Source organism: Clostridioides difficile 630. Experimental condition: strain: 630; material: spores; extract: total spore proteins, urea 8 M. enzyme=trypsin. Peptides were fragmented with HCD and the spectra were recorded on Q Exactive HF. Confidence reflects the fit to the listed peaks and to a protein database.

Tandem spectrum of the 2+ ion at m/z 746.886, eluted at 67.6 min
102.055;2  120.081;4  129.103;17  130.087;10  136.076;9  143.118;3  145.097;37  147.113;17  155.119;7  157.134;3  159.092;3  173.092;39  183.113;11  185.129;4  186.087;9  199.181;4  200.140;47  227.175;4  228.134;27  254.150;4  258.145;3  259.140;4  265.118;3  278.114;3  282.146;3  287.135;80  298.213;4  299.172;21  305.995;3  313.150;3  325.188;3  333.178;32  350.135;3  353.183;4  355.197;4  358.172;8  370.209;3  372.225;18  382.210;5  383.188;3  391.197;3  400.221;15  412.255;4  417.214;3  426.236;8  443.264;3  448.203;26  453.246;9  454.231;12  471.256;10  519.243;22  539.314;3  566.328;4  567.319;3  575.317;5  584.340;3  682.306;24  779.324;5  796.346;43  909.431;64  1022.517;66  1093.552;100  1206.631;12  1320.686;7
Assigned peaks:
m/z 147.113: y1 +K
m/z 333.178: y3 +GE
m/z 448.203: y4 +D
m/z 519.243: y5 +A
m/z 682.306: y6 +Y
m/z 796.346: y7 +N
m/z 909.431: y8 +L
m/z 1022.517: y9 +L
m/z 1093.552: y10 +A
m/z 1206.631: y11 +I
m/z 1320.686: y12 +N
m/z 173.092: b2 +TA
m/z 287.135: b3 +N
m/z 400.221: b4 +I
m/z 471.256: b5 +A
m/z 584.340: b6 +L
m/z 129.103: y1-18
m/z 130.087: y1-17
m/z 258.145: y2-18
m/z 779.324: y7-17
m/z 382.210: b4-18
m/z 383.188: b4-17
m/z 453.246: b5-18
m/z 454.231: b5-17
m/z 566.328: b6-18
m/z 567.319: b6-17
m/z 145.097: a2
m/z 259.140: a3
m/z 372.225: a4
m/z 443.264: a5
m/z 157.134: internal IA-28
m/z 185.129: internal IA
m/z 186.087: internal AN
m/z 199.181: internal LL-28
m/z 200.140: internal NI-28
m/z 227.175: internal LL
m/z 228.134: internal NI
m/z 278.114: internal NY
m/z 298.213: internal IAL
m/z 299.172: internal ANI
m/z 350.135: internal YAD
m/z 370.209: internal ANIA
m/z 391.197: internal LNY
m/z 412.255: internal NIAL
m/z 102.055: immonium E
m/z 136.076: immonium Y
Peptide: TANIALLNYADGEK
Est. probability: 99%
Other contenders: nothing close
Chemical formula: C65H105N17O23; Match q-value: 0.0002; Protein: Large ribosomal subunit protein uL2 (rplB, Q18CG3); Protein positions: 88-101; Order not fixed by the main ion series: T1-A2, G12-E13